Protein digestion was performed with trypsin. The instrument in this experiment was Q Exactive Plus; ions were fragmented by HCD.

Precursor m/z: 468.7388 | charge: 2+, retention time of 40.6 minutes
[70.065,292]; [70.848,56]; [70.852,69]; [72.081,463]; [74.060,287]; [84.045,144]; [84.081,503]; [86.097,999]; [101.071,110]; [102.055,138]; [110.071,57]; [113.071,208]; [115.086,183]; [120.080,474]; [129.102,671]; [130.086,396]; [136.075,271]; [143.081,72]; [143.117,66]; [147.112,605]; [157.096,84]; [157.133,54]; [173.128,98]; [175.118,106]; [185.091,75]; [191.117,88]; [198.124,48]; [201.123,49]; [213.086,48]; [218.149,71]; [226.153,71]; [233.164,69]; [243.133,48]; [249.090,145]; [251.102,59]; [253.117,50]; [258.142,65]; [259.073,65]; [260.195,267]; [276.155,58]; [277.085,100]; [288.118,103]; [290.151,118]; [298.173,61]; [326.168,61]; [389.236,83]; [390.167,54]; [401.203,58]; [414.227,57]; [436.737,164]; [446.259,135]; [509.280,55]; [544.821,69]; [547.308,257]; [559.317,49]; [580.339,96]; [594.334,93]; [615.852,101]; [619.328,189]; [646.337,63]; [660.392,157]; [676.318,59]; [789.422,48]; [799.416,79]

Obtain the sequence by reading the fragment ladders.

From precursor m/z 468.7388 and charge 2+, the neutral mass comes to 935.463 Da.

The y series is read from the C-terminus and starts from water plus a proton (19.018):
y1 147.112: +128.094 = K
y2 260.195: +113.083 = L/I
y3 389.236: +129.041 = E
y4 446.259: +57.023 = G
y5 547.308: +101.049 = T
y6 660.392: +113.084 = L/I
y7 789.422: +129.030 = E
The gap from the last y ion to the whole peptide (MH+) is 147.05, which corresponds to M(+15.99)

From the N-terminus, the b series, with one proton (1.007) as its origin:
b2 277.085: +276.078 = possibly E + M(+15.99)
b3 390.167: +113.082 = L/I

Assigned peptide M(+15.99)ELTGELK, theoretical mass 935.463 Da. Caveat: nothing in these steps tells L from I.

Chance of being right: 0.99
Ions assigned:
m/z 147.112: y1
m/z 260.195: y2
m/z 389.236: y3
m/z 446.259: y4
m/z 547.308: y5
m/z 660.392: y6
m/z 789.422: y7
m/z 277.085: b2
m/z 390.167: b3
m/z 129.102: y1-18
m/z 130.086: y1-17
m/z 213.086: b2-64
m/z 259.073: b2-18
m/z 326.168: b3-64
m/z 249.090: a2
m/z 436.737: p-64^2+
m/z 288.118: int(TGE)
m/z 401.203: int(ELTG)
m/z 74.060: imm. T
m/z 84.045: imm. E-18
m/z 84.081: imm. K-17
m/z 86.097: imm. L/I
m/z 102.055: imm. E